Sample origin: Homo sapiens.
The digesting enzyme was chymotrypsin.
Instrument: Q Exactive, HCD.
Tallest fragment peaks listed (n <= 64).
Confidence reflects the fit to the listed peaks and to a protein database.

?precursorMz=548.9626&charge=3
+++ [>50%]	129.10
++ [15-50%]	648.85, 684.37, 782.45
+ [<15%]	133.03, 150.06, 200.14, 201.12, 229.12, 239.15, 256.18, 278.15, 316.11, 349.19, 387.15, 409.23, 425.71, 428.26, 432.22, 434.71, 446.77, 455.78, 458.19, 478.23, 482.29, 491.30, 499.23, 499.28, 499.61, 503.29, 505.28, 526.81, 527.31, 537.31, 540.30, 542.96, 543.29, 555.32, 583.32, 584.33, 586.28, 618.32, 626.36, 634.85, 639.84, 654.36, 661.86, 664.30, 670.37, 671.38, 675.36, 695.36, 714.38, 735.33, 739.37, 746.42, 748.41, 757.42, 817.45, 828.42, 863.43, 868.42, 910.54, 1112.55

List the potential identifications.
VRPTEAKKAADEAKM
Posterior probability: 99%

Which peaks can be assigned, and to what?
150.06: y1
200.14: internal-AK
239.15: b2-NH3
256.18: b2
278.15: y2
316.11: internal-ADE
349.19: y3
387.15: internal-AADE
432.22: y8++
446.77: b8-H2O++
455.78: b8++
478.23: y4
482.29: b9-H2O++
491.30: b9++
526.81: b10++
542.96: prec-H2O+++
543.29: prec-NH3+++
555.32: a5
583.32: b5
584.33: b11++
626.36: a6
639.84: b12-H2O++
648.85: b12++
654.36: b6
664.30: y6
675.36: b13-H2O++
684.37: b13++
695.36: y13++
735.33: y7
748.41: b14++
782.45: b7
863.43: y8
910.54: b8

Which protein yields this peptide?
ATP-dependent RNA helicase DHX15 (DHX15, O43143), residues 601 to 615.

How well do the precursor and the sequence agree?
m/z calculated: 548.9628. Resulting error: -0.3 ppm.

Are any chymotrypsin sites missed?
No.

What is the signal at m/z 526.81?
m/z 526.81 = b10++; the first 10 residues (VRPTEAKKAA), charge 2+.